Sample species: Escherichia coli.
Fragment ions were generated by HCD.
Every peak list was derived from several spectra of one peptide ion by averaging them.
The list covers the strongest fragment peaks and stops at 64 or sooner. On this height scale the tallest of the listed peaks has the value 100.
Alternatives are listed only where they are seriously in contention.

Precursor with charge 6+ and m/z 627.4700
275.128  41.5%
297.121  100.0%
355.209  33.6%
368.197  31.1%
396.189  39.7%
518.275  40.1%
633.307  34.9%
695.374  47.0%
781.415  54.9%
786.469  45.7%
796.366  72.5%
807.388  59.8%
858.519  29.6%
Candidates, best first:
1. HHVAIHPFYQALALDTPAIC[Carbamidomethyl]C[Carbamidomethyl]NGTYLYDYHAK (60%)
Explained peaks: b2 275.128, y3 355.209, b9^3 368.197, y4 518.275, y5 633.307, b6 695.374, y6 796.366